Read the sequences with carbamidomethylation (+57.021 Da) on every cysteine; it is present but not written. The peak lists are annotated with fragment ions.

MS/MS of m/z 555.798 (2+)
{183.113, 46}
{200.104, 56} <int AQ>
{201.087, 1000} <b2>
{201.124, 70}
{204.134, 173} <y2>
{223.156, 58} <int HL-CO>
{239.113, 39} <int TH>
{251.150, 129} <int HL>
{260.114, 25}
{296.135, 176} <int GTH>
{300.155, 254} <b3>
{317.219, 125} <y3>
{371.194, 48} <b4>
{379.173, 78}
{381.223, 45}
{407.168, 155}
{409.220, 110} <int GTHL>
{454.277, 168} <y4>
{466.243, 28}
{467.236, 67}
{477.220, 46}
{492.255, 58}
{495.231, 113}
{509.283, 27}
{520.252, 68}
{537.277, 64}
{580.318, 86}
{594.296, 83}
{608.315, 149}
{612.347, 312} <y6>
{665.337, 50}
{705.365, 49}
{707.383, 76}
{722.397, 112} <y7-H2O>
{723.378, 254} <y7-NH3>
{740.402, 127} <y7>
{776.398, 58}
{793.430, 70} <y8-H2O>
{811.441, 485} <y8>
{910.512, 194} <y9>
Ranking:
- AEVAQGTHLGK - 0.99
Formula: C47H79N15O16 | Calculated monoisotopic mass: 1109.5829 Da | Explained intensity: 73% | Bond coverage: 7 of 10 | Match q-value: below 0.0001 | Source protein: Adenylate kinase (LMXM_21_1250, E9AVA9) | Position in protein: 95-105 | Organism: Leishmania mexicana | Neutral mass: 1109.581 Da | Residues the ladder does not order: A1-E2, G6-T7, G10-K11

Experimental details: This one is from Leishmania mexicana MHOM/GT/2001/U1103. Conditions of this sample: strain: MHOM/GT/2001/U1103 Cas9 T7; material: flagellar skeletons (axonemes) of promastigotes; genotype: parental (Cas9 T7); extract: detergent- and salt-insoluble flagellar skeleton fraction. Digestion was done with trypsin. Instrument: Q Exactive (fragmentation by HCD).